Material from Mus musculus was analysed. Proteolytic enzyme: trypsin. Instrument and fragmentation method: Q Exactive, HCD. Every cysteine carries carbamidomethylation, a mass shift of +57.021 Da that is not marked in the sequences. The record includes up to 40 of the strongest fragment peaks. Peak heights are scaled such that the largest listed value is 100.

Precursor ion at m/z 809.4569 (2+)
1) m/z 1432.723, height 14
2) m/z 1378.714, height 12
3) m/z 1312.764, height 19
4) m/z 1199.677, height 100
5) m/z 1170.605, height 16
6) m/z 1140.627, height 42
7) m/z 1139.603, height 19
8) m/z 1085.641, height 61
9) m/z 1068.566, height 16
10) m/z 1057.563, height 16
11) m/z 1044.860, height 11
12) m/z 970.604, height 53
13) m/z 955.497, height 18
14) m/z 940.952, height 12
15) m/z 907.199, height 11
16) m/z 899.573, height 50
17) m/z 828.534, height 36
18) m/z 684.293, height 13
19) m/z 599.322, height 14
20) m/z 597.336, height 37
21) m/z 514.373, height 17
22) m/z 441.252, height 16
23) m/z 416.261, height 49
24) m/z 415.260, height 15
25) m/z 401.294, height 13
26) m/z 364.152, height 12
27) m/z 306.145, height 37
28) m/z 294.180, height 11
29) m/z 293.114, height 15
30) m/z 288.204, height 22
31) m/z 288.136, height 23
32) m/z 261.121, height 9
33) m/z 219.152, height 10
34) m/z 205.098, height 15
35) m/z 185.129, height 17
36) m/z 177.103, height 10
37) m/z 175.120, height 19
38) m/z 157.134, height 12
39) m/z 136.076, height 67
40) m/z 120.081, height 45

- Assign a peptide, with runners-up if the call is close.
  #1 GFTLNDAANSLLIIR	99%

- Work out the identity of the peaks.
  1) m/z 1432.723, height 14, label unassigned
2) m/z 1378.714, height 12, label unassigned
3) m/z 1312.764, height 19, label y12
4) m/z 1199.677, height 100, label y11
5) m/z 1170.605, height 16, label unassigned
6) m/z 1140.627, height 42, label unassigned
7) m/z 1139.603, height 19, label unassigned
8) m/z 1085.641, height 61, label y10
9) m/z 1068.566, height 16, label unassigned
10) m/z 1057.563, height 16, label unassigned
11) m/z 1044.860, height 11, label unassigned
12) m/z 970.604, height 53, label y9
13) m/z 955.497, height 18, label unassigned
14) m/z 940.952, height 12, label unassigned
15) m/z 907.199, height 11, label unassigned
16) m/z 899.573, height 50, label y8
17) m/z 828.534, height 36, label y7
18) m/z 684.293, height 13, label unassigned
19) m/z 599.322, height 14, label unassigned
20) m/z 597.336, height 37, label unassigned
21) m/z 514.373, height 17, label y4
22) m/z 441.252, height 16, label unassigned
23) m/z 416.261, height 49, label unassigned
24) m/z 415.260, height 15, label unassigned
25) m/z 401.294, height 13, label y3
26) m/z 364.152, height 12, label unassigned
27) m/z 306.145, height 37, label b3
28) m/z 294.180, height 11, label unassigned
29) m/z 293.114, height 15, label unassigned
30) m/z 288.204, height 22, label y2
31) m/z 288.136, height 23, label b3-18
32) m/z 261.121, height 9, label unassigned
33) m/z 219.152, height 10, label unassigned
34) m/z 205.098, height 15, label b2
35) m/z 185.129, height 17, label unassigned
36) m/z 177.103, height 10, label a2
37) m/z 175.120, height 19, label y1
38) m/z 157.134, height 12, label unassigned
39) m/z 136.076, height 67, label unassigned
40) m/z 120.081, height 45, label imm. F

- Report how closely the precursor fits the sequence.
  Theoretical m/z = 809.4516, thus error = +6.6 ppm.

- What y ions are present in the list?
  y1, y2, y3, y4, y7, y8, y9, y10, y11 and y12.

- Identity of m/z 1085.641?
  The m/z 1085.641 peak is y10, meaning the last 10 residues (DAANSLLIIR), charge 1+.

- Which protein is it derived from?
  Leucine-rich PPR motif-containing protein, mitochondrial (Lrpprc, Q6PB66), residues 1098 to 1112.